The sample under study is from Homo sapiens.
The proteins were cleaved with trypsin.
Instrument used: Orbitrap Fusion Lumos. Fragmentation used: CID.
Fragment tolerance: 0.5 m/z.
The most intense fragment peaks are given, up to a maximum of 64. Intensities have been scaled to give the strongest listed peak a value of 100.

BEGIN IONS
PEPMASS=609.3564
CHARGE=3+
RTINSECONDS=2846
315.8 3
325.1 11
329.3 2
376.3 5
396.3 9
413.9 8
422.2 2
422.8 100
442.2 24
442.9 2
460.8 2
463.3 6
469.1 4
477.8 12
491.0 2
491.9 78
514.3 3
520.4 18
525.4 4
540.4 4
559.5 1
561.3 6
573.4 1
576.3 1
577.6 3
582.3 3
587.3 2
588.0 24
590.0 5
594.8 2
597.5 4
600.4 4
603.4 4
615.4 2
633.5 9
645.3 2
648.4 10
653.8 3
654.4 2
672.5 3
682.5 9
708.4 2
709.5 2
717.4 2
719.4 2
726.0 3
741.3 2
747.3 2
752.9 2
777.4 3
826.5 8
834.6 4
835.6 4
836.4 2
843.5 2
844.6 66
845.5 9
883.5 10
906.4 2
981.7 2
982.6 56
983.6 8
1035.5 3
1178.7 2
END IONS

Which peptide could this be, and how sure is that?
(tmt)-ANVTGPGGVPVQGSK(tmt) [firm]

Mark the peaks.
325.1 (y4^2), 376.3 (y1), 413.9 (b7^2), 422.8 (y6^2), 442.2 (b8^2), 463.3 (y2), 491.9 (b9^2), 514.3 (b3), 520.4 (y3), 540.4 (b10^2), 590.0 (b11^2), 615.4 (b4), 648.4 (y4), 672.5 (b5), 682.5 (b13^2), 726.0 (b14^2), 844.6 (y6), 845.5 (y6 13C), 883.5 (b8), 982.6 (b9), 1178.7 (b11)

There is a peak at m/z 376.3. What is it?
m/z 376.3, ion y1, the last residue (K), charge 1+.